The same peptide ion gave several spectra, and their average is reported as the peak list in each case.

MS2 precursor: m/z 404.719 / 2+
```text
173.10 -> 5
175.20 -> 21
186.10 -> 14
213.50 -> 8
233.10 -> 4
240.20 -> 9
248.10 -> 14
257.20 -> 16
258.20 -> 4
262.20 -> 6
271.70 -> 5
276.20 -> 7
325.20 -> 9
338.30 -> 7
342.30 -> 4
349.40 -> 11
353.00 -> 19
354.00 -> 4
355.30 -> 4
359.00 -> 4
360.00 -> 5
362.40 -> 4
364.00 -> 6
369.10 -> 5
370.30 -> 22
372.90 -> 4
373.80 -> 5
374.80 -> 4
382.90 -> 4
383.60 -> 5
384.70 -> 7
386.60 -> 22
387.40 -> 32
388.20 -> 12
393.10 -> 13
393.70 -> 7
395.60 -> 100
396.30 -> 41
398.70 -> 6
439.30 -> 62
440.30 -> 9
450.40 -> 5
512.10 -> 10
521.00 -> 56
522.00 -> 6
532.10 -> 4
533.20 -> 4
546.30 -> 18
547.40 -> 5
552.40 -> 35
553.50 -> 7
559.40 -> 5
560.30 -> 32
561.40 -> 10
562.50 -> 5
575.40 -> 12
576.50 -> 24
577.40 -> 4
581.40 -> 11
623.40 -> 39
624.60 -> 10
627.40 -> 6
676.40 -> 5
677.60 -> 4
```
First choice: ANAITYR
Chance of being right: 99%
Competing matches: none close
PTMs: none; Molecular formula: C35H57N11O11; Theoretical neutral mass: 807.4239 Da; Explained intensity: 41%
What each peak is:
y1+: 175.20
y2+: 338.30
y3+: 439.30
y4+: 552.40
y5+: 623.40
b2+: 186.10
b3+: 257.20
b4+: 370.30
b3-NH3+: 240.20
a4+: 342.30
parent-H2O++: 395.60
y3+ isotope: 440.30
y4+ isotope: 553.50
y5+ isotope: 624.60

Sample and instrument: Biological source: Gallus gallus. MS/MS fragmentation: CID. Expect fragment mass errors of up to 0.5 m/z.